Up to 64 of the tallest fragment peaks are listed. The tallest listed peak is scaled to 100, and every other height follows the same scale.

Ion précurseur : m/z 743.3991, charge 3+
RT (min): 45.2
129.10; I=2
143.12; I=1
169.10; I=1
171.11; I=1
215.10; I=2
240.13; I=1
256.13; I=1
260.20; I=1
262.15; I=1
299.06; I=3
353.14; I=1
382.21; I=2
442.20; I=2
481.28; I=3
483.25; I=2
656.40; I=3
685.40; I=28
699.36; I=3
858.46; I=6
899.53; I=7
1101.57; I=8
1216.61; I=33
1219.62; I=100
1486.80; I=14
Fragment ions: y2 +IK 260.20, y6 656.40, y8 +DS 858.46, y11 +PTY 1219.62, b2 +VD 215.10, y1-H2O 129.10, internal AV-CO 143.12, internal PA 169.10, internal AV 171.11, internal PAA 240.13, internal SPA 256.13, internal PAAAA 382.21, internal PAAAAV 481.28
Candidate sequences:
#1 VDSPAAAAVKVPTYDSPVAEIK (0.60)
Precursor neutral mass: 2227.175 Da

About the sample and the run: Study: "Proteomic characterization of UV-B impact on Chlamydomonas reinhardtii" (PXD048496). This sample is of Chlamydomonas reinhardtii origin. Conditions of this sample: material: cells, membrane-enriched pellet; treatment: control (UV-B blocked); time: 16 h; medium: High Salt Medium. Cleaved with trypsin. Instrument of acquisition: Q Exactive HF.